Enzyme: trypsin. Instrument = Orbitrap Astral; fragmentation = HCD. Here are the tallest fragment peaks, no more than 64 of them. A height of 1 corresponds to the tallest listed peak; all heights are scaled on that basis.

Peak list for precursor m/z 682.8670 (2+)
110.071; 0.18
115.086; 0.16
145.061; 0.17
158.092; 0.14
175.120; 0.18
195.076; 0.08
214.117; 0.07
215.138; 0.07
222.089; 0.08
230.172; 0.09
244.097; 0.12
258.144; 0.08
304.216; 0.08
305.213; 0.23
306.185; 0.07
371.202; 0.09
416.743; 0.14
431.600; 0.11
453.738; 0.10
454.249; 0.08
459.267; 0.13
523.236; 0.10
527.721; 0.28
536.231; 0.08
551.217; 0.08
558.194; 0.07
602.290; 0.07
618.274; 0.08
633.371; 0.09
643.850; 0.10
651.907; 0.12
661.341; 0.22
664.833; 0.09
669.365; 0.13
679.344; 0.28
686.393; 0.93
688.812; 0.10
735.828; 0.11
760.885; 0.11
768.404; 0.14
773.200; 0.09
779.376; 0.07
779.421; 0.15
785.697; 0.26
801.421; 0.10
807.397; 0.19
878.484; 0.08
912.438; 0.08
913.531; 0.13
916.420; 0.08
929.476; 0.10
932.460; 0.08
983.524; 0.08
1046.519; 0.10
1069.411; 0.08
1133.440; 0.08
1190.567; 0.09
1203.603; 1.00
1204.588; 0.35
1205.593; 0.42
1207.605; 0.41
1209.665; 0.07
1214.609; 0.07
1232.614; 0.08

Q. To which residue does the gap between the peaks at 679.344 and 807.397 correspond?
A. Observed difference: 128.053. Matching residue: glutamine (Q). Residue mass: 128.059.

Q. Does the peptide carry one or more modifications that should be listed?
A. Yes. Mods: a TMTpro tag on the N-terminus.

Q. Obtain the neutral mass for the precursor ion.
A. Evaluating 2 × (m/z − 1.00728) gives 1363.719 Da.

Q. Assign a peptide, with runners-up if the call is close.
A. [TMTpro]-MAGDQVANVR (0.99)

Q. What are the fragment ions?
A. 158.092 -> y1-NH3+; 175.120 -> y1+; 305.213 -> intact tag; 371.202 -> y3-NH3+; 459.267 -> y4+; 669.365 -> y6-NH3+; 679.344 -> b4+; 686.393 -> y6+; 801.421 -> y7+; 807.397 -> b5+; 929.476 -> y9+

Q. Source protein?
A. Serine/threonine-protein phosphatase 2A 65 kDa regulatory subunit A beta isoform (PPP2R1B, P30154), residues 540 to 549.

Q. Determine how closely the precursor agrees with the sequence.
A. Calculation gives m/z 682.8674, hence an error of -0.6 ppm.